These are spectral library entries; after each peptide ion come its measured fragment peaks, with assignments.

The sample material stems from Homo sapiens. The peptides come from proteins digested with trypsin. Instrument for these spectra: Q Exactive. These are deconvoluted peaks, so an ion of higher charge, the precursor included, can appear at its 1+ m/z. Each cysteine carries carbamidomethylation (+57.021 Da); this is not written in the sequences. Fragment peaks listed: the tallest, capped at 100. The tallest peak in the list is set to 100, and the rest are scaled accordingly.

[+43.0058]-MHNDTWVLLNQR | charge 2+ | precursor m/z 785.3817
101.071 10 imm(Q)
102.055 2
104.053 3 imm(M)
110.071 100 imm(H)
120.081 9
129.065 2
129.102 6
130.086 4
136.075 3
147.112 7
166.061 12
173.128 10
175.118 18 y(1)
187.070 4
187.144 3
196.089 3
197.126 2
201.122 3
207.087 2
215.138 8
219.148 2
226.118 3
231.097 3
235.080 2
235.119 11
240.133 7
241.110 15
244.165 6
249.088 2
252.079 9
252.108 18 int(HN)
267.089 6
269.105 42
286.151 3 y(2)-NH3
295.084 7
303.176 8 y(2)
312.112 38 b(2)
331.123 2 int(NDT)
339.130 2
348.188 2
349.123 2
357.139 7
357.175 8
367.132 12 int(HND)
375.151 2
377.148 16
383.152 3
400.194 10 y(3)-NH3
417.219 21 y(3)
426.154 9 b(3)
428.211 9
445.253 2
462.236 3
468.184 3 int(HNDT)
490.233 8
498.174 8
499.191 3
524.152 3 b(4)-NH3
530.302 26 y(4)
541.181 9 b(4)
558.329 2
599.226 3
619.337 3
642.218 2
643.386 48 y(5)
703.845 2
728.434 3
742.455 48 y(6)
755.360 2
755.868 4
764.375 3
765.278 3
768.357 3
811.429 2
871.498 13
900.524 3
927.369 3 b(7)
928.532 47 y(7)
971.548 19
1011.566 2 y(8)-H2O
1029.584 31 y(8)
1030.574 17
1100.593 16
1127.582 3 y(9)-NH3
1144.606 54 y(9)
1237.648 3
1240.645 2 y(10)-H2O
1241.636 14
1242.623 3
1258.648 100 y(10)
1269.614 3
1270.649 3
1334.704 21
1334.716 36
1378.676 14 y(11)-NH3
1395.710 48 y(11)
1405.744 2
1506.822 3
1507.792 3
1552.730 6
Confidence in the match: 0.85

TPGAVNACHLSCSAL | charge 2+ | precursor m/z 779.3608
110.071 68 imm(H)
120.081 10
127.087 8 int(PG-CO)
129.102 20
131.081 18 int(SA-CO)
132.101 25 y(1)
133.043 34 imm(C(cam))
136.075 9
147.112 8
153.102 8
155.081 51 int(PG)
159.076 27 int(SA)
171.112 100 a(2)
175.117 10
181.097 17 b(2)-H2O
199.107 64 b(2)
203.138 23 y(2)
214.118 9 int(VN)
220.074 6 int(SC-CO)
223.155 9 int(HL-CO)
226.118 80 int(PGA)
228.134 6 a(3)
234.144 7
238.118 20 b(3)-H2O
248.069 33 int(SC)
251.150 11 int(HL)
256.128 69 b(3)
297.192 32
299.169 46 a(4)
301.095 8 int(CSA-H2O)
309.157 38 b(4)-H2O
317.091 9
319.105 11 int(CSA)
325.186 28 int(PGAV)
327.165 63 b(4)
369.134 6 int(ACH)
388.127 21
398.239 22 a(5)
408.223 19 b(5)-H2O
426.232 32 b(5)
439.229 7 int(PGAVN)
460.721 7
461.218 8
483.174 10 int(NACH)
498.210 7 int(CHLS)
504.239 12
510.264 6 int(PGAVNA)
537.236 6 y(5)
540.277 8 b(6)
554.245 6
568.257 18
575.245 8
582.248 7
584.251 7
596.258 35
615.285 8
618.766 20
634.771 6 b(12) 2+
644.294 32
650.308 44 y(6)
654.273 7
665.277 8
682.307 6
695.325 10
696.315 7
704.813 6 b(14)-H2O 2+
715.331 7
723.843 63
728.824 7
745.349 23
771.338 20 b(8)
787.372 27 y(7)
807.355 19
823.384 17
858.444 15
880.406 33 a(9)
890.393 6 b(9)-H2O
891.386 8
892.422 6
908.399 99 b(9)
910.414 9
920.427 17
986.482 19
1018.442 7 y(9)
1021.476 13
1021.486 27 b(10)
1090.506 17 b(11)-H2O
1101.510 19
1108.516 61 b(11)
1132.487 59 y(10)
1141.462 7
1145.509 31
1202.562 23
1210.493 7
1231.539 40 y(11)
1246.559 52
1250.531 14 b(12)-H2O
1302.586 7 y(12)
1337.570 45 b(13)-H2O
1359.610 30 y(13)
Confidence in the match: 0.99